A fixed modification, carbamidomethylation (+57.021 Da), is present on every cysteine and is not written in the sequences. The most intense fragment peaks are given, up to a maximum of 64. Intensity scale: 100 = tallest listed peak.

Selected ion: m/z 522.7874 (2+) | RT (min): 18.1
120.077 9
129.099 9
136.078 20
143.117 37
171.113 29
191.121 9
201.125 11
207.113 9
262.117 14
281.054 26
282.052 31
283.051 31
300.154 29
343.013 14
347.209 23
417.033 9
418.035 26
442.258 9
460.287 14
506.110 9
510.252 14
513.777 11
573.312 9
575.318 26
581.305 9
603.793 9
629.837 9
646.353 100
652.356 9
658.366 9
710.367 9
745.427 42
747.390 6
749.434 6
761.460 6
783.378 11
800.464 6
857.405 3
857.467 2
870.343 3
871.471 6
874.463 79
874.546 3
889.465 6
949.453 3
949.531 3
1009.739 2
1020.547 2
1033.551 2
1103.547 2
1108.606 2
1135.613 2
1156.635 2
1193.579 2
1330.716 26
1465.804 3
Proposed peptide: GIEVADLATR
Confidence: almost certain
Molecular formula: C44H77N13O16
Calculated mass: 1043.5611 Da
Mass error: -0.8 ppm
Bond coverage: 6 of 9
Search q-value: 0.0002
Stretches of unproven order: G1-I2, A8-R10
Ion assignments:
  347.209 y(3)
  460.287 y(4)
  575.318 y(5)
  646.353 y(6)
  745.427 y(7)
  874.463 y(8)
  171.113 b(2)
  300.154 b(3)
  143.117 a(2)
  513.777 parent-H2O^2

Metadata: Sample details: organism: Schwanniomyces etchellsii; strain: CECT 11406; material: yeast cells. The sample was digested using trypsin. Analysis was carried out on TripleTOF 6600+.